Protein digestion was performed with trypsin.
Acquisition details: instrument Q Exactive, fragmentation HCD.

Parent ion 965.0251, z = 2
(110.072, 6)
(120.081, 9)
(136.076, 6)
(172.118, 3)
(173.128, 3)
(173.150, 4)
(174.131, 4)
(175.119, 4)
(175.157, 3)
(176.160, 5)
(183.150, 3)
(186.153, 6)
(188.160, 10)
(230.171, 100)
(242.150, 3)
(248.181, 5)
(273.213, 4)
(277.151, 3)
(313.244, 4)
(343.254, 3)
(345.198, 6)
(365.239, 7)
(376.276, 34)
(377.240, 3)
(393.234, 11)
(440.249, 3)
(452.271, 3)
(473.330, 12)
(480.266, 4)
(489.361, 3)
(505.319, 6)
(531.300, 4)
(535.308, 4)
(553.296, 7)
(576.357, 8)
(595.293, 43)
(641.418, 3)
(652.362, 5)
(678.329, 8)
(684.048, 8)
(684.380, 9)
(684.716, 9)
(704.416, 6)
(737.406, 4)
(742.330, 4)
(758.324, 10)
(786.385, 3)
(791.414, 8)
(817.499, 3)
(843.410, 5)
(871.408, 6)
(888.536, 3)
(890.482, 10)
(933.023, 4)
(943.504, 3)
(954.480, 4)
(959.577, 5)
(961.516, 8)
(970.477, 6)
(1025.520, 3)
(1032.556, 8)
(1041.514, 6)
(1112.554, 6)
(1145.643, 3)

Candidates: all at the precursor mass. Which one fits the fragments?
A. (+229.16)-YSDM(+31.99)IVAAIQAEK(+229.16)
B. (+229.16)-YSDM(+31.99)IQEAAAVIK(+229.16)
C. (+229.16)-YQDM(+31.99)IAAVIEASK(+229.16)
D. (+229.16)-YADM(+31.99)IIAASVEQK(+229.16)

The peptide is (+229.16)-YSDM(+31.99)IVAAIQAEK(+229.16) (A). Count of matched b and y ions: 15 for A, 7 for B, 2 for C and 3 for D.

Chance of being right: 0.90
Labelled peaks:
* 136.076 = immonium Y
* 230.171 = intact tag
* 242.150 = VAA internal
* 365.239 = a1
* 376.276 = y1
* 393.234 = b1
* 452.271 = a2
* 480.266 = b2
* 505.319 = y2
* 576.357 = y3
* 595.293 = b3
* 704.416 = y4
* 758.324 = b4
* 817.499 = y5
* 843.410 = a5
* 871.408 = b5
* 888.536 = y6
* 959.577 = y7
* 970.477 = b6
* 1041.514 = b7
* 1112.554 = b8